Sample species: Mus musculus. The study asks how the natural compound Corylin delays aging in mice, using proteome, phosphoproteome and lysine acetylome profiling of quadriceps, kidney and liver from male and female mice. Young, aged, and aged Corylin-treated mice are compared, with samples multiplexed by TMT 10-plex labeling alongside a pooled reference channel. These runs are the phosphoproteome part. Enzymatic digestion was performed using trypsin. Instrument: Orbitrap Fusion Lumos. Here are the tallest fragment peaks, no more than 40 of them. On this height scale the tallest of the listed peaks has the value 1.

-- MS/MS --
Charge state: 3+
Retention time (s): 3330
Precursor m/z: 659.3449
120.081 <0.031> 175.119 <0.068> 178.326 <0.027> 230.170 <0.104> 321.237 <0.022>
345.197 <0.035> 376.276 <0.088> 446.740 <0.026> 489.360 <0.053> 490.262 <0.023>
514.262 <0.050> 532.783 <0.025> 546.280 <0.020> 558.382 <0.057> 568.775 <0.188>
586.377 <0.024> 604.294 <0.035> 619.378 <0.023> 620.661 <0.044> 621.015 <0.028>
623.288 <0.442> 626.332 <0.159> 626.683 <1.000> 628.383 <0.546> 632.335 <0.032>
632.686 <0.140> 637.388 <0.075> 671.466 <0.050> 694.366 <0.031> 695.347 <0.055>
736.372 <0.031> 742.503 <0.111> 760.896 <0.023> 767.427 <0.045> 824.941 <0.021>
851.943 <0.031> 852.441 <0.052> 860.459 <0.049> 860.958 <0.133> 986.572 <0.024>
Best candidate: (tmt)-DYDLREDAIS(ph)IK(tmt) 0.99
Modified residues: a TMT 6/10/11-plex tag on the N-terminus, phosphorylation on S10 and a TMT 6/10/11-plex tag on K12
Mass error: +3.0 ppm
Explained intensity: 74%
Bonds covered: 9 of 11
Source protein: Nebulin (Neb, A0A571BF58)
Species: Mus musculus
Precursor neutral mass: 1975.013 Da
Interpreted peaks:
ion	m/z
intact tag	230.170
b1+	345.197
y1+	376.276
b5++	446.740
y2+	489.360
y10+++	490.262
internal DLRE	514.262
y3-H3PO4+	558.382
b7++	568.775
b8++	604.294
b3+	623.288
precursor-H3PO4+++	626.683
y9-H3PO4++	628.383
y4-H3PO4+	671.466
b10-H3PO4++	695.347
b4+	736.372
y5-H3PO4+	742.503
y11-H3PO4++	767.427
y7-H3PO4+	986.572